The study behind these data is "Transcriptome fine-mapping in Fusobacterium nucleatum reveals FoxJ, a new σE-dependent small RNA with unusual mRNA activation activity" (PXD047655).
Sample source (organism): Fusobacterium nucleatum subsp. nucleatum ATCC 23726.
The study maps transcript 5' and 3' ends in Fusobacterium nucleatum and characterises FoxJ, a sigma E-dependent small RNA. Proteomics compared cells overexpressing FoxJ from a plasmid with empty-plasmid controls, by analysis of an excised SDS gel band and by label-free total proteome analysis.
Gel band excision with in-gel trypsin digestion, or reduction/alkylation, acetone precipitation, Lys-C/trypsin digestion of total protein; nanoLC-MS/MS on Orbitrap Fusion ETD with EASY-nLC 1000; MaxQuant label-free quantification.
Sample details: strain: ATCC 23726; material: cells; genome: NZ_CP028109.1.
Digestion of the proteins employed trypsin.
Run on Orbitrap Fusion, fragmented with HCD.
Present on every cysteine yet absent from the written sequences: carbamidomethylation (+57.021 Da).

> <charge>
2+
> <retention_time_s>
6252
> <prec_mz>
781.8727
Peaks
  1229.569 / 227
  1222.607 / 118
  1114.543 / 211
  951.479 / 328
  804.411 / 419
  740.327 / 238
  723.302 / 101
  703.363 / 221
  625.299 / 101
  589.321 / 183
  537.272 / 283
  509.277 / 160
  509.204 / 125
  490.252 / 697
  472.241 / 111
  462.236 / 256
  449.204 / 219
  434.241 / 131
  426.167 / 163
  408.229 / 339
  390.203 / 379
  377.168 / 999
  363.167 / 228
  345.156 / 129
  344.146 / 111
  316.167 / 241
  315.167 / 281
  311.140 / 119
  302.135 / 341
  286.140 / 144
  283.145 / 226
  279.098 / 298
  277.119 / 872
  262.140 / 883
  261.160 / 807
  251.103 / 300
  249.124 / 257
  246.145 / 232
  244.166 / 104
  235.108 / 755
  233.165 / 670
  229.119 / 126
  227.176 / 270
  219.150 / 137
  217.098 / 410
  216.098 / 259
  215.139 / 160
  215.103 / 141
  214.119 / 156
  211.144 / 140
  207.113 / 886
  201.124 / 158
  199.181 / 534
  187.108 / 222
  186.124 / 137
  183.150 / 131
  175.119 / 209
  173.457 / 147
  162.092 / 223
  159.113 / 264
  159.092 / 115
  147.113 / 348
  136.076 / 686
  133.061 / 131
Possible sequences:
1. FSVDYFTNVLN(deam)DK: 0.99
Modifications: deamidation on N11
Elemental formula: C72H103N15O24
Bond coverage: 11 of 12
Protein match: DUF5105 domain-containing protein (HMPREF0397_0338, D5RAV3)
Residues: 116-128
Measured neutral mass: 1561.731 Da
Order not fixed by the main ion series: F1-S2
Labelled peaks: 136.08 -> imm Y | 147.11 -> y(1) | 159.11 -> int SV-CO | 186.12 -> int NV-CO | 187.11 -> int SV | 201.12 -> int LN(deam)-CO | 207.11 -> a(2) | 214.12 -> int NV | 215.10 -> int VD | 216.10 -> int TN | 217.10 -> b(2)-H2O | 229.12 -> int LN(deam) | 235.11 -> b(2) | 249.12 -> int FT | 251.10 -> int DY-CO | 262.14 -> y(2) | 279.10 -> int DY | 283.15 -> int YF-CO | 302.14 -> int SVD | 311.14 -> int YF | 315.17 -> int TNV | 316.17 -> b(3)-H2O | 344.15 -> int LN(deam)D | 345.16 -> int FTN-H2O | 363.17 -> int FTN | 377.17 -> y(3) | 426.17 -> int DYF | 449.20 -> b(4) | 462.24 -> int FTNV | 472.24 -> y(4)-H2O | 490.25 -> y(4) | 589.32 -> y(5) | 703.36 -> y(6) | 804.41 -> y(7) | 951.48 -> y(8) | 1114.54 -> y(9) | 1229.57 -> y(10)